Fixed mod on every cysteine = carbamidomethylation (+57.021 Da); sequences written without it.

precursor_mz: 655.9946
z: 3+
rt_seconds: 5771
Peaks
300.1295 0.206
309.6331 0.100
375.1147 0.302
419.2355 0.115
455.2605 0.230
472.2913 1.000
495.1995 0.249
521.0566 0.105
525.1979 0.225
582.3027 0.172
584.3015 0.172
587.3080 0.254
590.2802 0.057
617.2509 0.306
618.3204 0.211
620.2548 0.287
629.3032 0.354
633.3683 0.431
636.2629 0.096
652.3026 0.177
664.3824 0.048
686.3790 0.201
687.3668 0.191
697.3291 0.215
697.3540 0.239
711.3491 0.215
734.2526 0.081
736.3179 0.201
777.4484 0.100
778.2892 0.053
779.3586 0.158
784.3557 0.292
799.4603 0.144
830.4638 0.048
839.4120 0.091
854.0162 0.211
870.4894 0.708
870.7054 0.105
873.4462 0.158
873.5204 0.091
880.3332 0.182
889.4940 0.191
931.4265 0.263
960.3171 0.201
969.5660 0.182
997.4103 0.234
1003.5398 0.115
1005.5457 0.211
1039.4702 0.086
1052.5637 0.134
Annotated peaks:
y4	472.2913
y5 +D	587.3080
y6 +V	686.3790
y7 +I	799.4603
y8 +A	870.4894
y9 +V	969.5660
b5	620.2548
b8 +YDV	997.4103
y4-NH3	455.2605
b7-H2O	880.3332
Top hit: EDEVFYDVVAIVDPVTR
ID confidence: highly likely, 90%
Modified residues: none
Formula: C89H136N20O30
Precursor error: -5.7 ppm
Share of listed intensity explained: 33%
Bonds covered: 7 of 16
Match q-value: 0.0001
Observed mass: 1964.962 Da

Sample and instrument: Digestion enzyme: trypsin. The data come from timsTOF Pro.